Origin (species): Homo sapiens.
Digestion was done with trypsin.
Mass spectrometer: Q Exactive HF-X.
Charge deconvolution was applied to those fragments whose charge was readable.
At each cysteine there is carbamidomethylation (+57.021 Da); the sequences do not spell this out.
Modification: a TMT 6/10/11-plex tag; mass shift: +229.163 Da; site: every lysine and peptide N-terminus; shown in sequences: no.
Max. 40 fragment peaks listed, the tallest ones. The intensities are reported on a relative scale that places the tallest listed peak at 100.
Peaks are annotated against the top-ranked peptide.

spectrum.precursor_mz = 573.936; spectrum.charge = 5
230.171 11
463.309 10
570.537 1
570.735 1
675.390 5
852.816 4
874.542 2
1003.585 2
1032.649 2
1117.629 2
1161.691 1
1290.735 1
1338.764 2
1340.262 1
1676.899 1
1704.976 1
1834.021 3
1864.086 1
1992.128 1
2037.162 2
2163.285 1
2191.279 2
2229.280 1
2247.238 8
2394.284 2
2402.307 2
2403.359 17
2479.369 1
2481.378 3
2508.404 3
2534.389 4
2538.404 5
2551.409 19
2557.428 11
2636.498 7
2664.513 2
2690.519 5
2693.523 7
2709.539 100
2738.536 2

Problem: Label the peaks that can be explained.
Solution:
y(2)	463.309
y(4)	675.390
y(5)	1032.649
y(6)	1161.691
y(7)	1290.735
y(11)	1992.128
b(4)	874.542
b(5)	1003.585
b(6)	1117.629
b(9)	1704.976
b(10)	1834.021
b(11)	2191.279
b(13)	2403.359
a(11)	2163.285
parent-NH3^5	570.537
tag ion	230.171
parent-NH3^5 13C	570.735

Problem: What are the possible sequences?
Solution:
- AKSEENTKEEKPDSK: 0.99

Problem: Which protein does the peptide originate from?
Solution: Putative protein FAM10A4 (ST13P4, Q8IZP2), residues 46 to 60; it is shared, with other genes numbering 2.

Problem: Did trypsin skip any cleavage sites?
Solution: The enzyme failed to cut after K2 and K8, giving a count of 2.

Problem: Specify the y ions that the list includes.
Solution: y2, y4, y5, y6, y7 and y11.

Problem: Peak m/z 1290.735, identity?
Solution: The signal at m/z 1290.735 corresponds to y(7), namely the last 7 residues (EEKPDSK), charge 1+.